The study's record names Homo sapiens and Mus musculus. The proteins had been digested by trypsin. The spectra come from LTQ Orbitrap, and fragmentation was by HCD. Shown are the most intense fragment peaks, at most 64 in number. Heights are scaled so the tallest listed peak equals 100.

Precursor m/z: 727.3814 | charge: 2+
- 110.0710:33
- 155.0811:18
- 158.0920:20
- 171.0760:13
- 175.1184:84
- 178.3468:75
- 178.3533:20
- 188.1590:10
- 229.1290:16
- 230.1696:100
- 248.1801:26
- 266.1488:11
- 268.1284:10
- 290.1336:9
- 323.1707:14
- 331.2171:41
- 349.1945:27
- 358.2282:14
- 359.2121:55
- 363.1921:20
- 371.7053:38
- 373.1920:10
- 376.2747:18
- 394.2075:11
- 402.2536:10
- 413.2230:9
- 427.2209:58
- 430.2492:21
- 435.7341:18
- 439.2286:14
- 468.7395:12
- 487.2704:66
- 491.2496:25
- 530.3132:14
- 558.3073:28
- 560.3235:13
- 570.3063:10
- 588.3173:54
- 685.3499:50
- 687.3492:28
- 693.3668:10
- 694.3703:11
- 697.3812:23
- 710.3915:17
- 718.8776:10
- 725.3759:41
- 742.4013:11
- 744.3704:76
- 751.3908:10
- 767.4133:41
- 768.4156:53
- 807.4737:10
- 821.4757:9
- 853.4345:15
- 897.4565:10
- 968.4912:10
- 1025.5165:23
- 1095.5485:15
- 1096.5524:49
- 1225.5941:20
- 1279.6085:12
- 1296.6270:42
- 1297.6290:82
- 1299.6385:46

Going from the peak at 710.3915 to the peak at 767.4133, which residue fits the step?
A gap of 57.0218 fits glycine (G), residue mass 57.0215.

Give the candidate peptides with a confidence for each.
[+229.1629]-EAGAEGPPAGAAAR
Reliability: confident, 99%

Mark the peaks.
  158.0920 y(1)-NH3+
  175.1184 y(1)+
  229.1290 y(2)-NH3+
  230.1696 cleaved tag
  266.1488 internal PPA
  323.1707 internal GPPA
  331.2171 a(1)+
  359.2121 b(1)+
  394.2075 internal PPAGA
  402.2536 a(2)+
  430.2492 b(2)+
  439.2286 internal PAGAAA
  487.2704 b(3)+
  530.3132 a(4)+
  558.3073 b(4)+
  687.3492 b(5)+
  693.3668 y(8)-NH3+
  710.3915 y(8)+
  744.3704 b(6)+
  767.4133 y(9)+
  1095.5485 y(13)+

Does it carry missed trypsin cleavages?
None.

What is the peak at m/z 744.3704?
m/z 744.3704 is labelled b(6)+, which refers to the first 6 residues (EAGAEG), charge 1+.

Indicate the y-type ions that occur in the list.
y1, y8, y9 and y13.

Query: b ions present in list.
b1, b2, b3, b4, b5 and b6.